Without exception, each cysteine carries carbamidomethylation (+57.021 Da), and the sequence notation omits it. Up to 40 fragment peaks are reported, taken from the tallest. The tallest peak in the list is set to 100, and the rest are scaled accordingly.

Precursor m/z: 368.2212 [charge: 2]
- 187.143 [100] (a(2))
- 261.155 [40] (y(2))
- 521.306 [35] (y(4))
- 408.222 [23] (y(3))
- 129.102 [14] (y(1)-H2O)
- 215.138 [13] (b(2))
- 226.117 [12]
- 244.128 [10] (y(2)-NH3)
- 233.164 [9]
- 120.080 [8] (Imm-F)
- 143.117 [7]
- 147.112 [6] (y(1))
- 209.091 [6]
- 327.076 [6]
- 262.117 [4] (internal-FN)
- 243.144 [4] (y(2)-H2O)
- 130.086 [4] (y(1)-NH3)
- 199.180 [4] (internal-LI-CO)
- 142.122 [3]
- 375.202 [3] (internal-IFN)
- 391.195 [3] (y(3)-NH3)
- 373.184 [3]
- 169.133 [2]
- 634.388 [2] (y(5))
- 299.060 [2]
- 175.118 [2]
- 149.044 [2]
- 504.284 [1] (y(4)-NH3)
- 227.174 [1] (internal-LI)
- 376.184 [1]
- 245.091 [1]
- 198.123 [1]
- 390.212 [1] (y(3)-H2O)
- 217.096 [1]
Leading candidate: TLIFNK (high)
Modifications: none; Calculated monoisotopic mass: 734.4327 Da; Explained intensity: 83%; Residues whose order the peaks leave open: none

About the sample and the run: Material from Homo sapiens was analysed. For digestion, trypsin was used. Fragmentation used: HCD.